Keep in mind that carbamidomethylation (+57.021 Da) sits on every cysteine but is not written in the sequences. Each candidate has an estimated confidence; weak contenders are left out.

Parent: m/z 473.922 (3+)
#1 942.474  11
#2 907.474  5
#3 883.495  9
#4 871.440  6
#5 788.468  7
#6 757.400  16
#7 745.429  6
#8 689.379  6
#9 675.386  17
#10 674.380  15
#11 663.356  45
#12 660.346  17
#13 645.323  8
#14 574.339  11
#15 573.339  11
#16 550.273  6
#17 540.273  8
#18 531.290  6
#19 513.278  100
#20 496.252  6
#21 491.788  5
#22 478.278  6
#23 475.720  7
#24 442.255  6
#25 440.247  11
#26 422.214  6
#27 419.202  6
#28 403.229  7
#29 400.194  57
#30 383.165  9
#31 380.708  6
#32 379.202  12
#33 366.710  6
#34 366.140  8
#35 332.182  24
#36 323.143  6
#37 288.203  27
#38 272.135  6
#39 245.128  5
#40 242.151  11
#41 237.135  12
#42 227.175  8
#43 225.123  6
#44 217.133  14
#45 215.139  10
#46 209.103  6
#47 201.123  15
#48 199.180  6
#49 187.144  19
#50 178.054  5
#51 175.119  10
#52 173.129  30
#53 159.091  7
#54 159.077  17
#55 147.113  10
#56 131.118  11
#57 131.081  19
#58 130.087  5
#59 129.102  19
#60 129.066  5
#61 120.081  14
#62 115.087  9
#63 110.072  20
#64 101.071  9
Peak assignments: 513.28 = y4, 400.19 = y3, 663.36 = b6, 332.18 = b6²⁺, 110.07 = immonium H, 660.35 = y5, 757.40 = y6, 217.13 = internal-PF-CO, 120.08 = immonium F, 379.20 = y6²⁺, 237.14 = internal-VH, 942.47 = y8, 242.15 = b2, 175.12 = y1, 101.07 = immonium Q, 383.17 = y3-NH3, 645.32 = y11-NH3²⁺, 540.27 = y9²⁺, 225.12 = b2-NH3, 871.44 = y7, 380.71 = b7²⁺, 323.14 = internal-HAN, 209.10 = internal-HA, 496.25 = y4-NH3, 272.14 = y2, 478.28 = b4, 422.21 = internal-VHAN, 245.13 = internal-PF, 907.47 = b8
Possible peptides:
1. IQVHANPFLQN(-nh3)R (prob. 60%)
2. IQVHANPFLQ(-nh3)NR (prob. 15%)
Precursor neutral mass: 1418.744 Da

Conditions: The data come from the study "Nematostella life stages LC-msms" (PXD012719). Sample species: Nematostella vectensis. Digest: trypsin. Mass spectrometer: Q Exactive. Fragmentation method: HCD.